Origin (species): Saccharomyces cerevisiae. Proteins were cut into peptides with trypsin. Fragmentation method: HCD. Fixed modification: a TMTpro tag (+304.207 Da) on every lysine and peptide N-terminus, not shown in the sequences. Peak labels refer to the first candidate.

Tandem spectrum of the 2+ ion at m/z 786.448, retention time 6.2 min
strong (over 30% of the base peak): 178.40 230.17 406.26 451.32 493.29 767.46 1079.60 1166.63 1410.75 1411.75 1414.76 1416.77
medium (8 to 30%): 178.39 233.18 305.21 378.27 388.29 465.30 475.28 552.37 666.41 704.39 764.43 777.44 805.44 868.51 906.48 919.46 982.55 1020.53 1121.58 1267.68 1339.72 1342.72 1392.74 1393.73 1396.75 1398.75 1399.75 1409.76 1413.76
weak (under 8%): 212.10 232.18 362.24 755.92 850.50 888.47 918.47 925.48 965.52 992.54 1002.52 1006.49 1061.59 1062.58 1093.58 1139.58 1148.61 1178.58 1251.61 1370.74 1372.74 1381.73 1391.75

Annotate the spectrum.
451.32 [y_1 +K], 552.37 [y_2 +T], 666.41 [y_3 +N], 767.46 [y_4 +T], 868.51 [y_5 +T], 982.55 [y_6 +N], 1079.60 [y_7 +P], 1166.63 [y_8 +S], 406.26 [b_1 +T], 493.29 [b_2 +S], 704.39 [b_4 +PN], 805.44 [b_5 +T], 906.48 [b_6 +T], 1020.53 [b_7 +N], 1121.58 [b_8 +T], 850.50 [y_5-18], 965.52 [y_6-17], 1061.59 [y_7-18], 1062.58 [y_7-17], 1148.61 [y_8-18], 475.28 [b_2-18], 888.47 [b_6-18], 1002.52 [b_7-18], 378.27 [a_1], 465.30 [a_2], 992.54 [a_7], 1093.58 [a_8], 777.44 [precursor-18^2], 212.10 [internal PN], 305.21 [cleaved tag]

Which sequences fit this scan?
TSPNTTNTK
Estimated confidence: secure

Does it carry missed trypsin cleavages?
No, none.